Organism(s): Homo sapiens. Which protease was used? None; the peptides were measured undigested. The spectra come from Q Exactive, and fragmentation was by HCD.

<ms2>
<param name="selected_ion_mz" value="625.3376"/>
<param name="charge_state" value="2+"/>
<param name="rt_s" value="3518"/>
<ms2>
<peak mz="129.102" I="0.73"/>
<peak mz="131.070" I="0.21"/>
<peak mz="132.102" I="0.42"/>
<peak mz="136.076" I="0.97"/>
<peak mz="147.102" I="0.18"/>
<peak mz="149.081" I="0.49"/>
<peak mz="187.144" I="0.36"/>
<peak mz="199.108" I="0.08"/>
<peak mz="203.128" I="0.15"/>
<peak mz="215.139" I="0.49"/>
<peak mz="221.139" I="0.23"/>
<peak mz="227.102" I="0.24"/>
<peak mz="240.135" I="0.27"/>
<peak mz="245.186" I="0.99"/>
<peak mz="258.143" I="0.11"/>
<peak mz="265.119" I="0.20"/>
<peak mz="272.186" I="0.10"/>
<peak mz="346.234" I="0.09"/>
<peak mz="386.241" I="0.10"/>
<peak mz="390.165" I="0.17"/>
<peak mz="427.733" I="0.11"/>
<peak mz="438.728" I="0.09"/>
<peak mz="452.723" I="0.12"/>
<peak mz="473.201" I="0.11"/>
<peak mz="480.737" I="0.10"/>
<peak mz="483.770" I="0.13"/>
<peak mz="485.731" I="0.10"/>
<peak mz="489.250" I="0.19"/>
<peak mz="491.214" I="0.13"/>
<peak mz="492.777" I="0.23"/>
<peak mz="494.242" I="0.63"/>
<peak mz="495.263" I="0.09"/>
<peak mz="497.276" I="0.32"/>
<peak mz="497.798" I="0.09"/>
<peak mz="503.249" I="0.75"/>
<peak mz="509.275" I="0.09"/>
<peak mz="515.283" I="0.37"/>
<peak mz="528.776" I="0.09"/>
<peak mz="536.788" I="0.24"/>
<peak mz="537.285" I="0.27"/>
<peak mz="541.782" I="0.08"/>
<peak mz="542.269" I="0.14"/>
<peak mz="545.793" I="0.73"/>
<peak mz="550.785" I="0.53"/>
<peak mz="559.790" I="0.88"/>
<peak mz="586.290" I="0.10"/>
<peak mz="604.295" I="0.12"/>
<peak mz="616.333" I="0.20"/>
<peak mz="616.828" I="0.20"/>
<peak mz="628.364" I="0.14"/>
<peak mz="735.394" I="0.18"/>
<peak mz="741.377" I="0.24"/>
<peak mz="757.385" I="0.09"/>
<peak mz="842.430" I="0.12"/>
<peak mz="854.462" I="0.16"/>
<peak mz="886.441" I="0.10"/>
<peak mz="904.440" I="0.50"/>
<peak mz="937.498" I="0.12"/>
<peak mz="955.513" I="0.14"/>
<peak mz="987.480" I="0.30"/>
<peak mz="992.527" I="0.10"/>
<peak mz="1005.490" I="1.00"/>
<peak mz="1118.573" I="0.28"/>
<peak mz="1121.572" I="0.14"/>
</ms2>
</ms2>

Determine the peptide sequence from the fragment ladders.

Since the precursor at m/z 625.3376 has charge 2+, its neutral mass is 1248.661 Da.

The y series is read from the C-terminus and starts from water plus a proton (19.018):
y1 132.102: +113.084 = L/I
y2 245.186: +113.084 = L/I
y3 346.234: +101.048 = T
y? 735.394: +389.160 = an unread stretch
y? 992.527: +257.133 = a gap that may be A + W, or E + K, or R + T (this step gives no order)
y? 1121.572: +129.045 = E
Between the last y ion and the whole peptide (MH+): 128.10 = K

Stepping through the b ions from the N-terminus, beginning from a proton (1.007):
b2 258.143: +257.136 = a gap that may be A + W, or E + K, or R + T (this step gives no order)
b3 386.241: +128.098 = K
b4 515.283: +129.042 = E
b6 741.377: +226.094 = a gap that may be E + P (this step gives no order)
b7 904.440: +163.063 = Y
b8 1005.490: +101.050 = T
b9 1118.573: +113.083 = L/I
From the final b ion to the whole peptide (MH+ minus water): 113.08 = L/I

Putting the steps together: KEKE{226.094}YTLL. This is not a full sequence. Leu and Ile weigh the same, so both are written L.

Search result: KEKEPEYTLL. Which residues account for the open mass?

226.094 Da is PE, whose residues add up to 226.095.
Peptide mass: 1248.660 Da (calculated).

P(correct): 0.99
Annotation:
132.102,y1
136.076,immonium Y
187.144,TL-CO internal
199.108,EP-CO internal
215.139,TL internal
227.102,EP internal
240.135,b2-H2O
245.186,y2
258.143,b2
265.119,YT internal
346.234,y3
386.241,b3
390.165,PEY internal
452.723,b7²⁺
491.214,PEYT internal
494.242,b8-H2O²⁺
497.276,b4-H2O
503.249,b8²⁺
515.283,b4
550.785,b9-H2O²⁺
559.790,b9²⁺
604.295,PEYTL internal
616.333,prec-H2O²⁺
616.828,prec-NH3²⁺
735.394,y6
741.377,b6
904.440,b7
987.480,b8-H2O
992.527,y8
1005.490,b8
1118.573,b9
1121.572,y9